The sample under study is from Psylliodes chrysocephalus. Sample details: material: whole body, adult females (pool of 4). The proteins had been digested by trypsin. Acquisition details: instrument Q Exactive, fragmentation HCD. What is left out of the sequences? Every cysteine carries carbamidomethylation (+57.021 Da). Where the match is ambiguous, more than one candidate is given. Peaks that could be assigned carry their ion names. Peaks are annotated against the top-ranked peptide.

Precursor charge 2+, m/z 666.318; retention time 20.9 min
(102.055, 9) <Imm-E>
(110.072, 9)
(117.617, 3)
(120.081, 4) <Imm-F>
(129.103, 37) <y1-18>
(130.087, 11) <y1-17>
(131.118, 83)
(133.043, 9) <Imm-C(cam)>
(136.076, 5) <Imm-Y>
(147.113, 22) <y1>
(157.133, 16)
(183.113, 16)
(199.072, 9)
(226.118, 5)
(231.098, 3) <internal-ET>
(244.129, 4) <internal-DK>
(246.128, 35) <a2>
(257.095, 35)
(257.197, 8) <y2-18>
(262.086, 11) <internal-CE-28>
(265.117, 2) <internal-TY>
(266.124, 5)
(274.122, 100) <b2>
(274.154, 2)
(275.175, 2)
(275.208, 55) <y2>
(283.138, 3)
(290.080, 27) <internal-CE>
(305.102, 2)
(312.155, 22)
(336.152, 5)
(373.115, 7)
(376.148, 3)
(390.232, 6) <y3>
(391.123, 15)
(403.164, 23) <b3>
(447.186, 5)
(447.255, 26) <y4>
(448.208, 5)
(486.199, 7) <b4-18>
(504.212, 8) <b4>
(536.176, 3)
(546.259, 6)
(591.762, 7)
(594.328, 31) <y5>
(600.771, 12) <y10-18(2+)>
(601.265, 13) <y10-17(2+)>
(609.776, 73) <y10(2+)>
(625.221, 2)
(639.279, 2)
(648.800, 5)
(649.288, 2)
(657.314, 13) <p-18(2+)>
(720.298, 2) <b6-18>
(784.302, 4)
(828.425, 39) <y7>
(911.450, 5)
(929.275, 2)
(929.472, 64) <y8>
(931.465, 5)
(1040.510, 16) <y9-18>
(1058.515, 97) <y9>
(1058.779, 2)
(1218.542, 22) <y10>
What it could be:
- LCETYAFGDKK [99%]
PTMs: only the fixed ones | Theoretical neutral mass: 1330.6227 Da | Bonds covered: 9 of 10 | Organism: Psylliodes chrysocephalus | Measured neutral mass: 1330.621 Da | Residues the ladder does not order: Y5-A6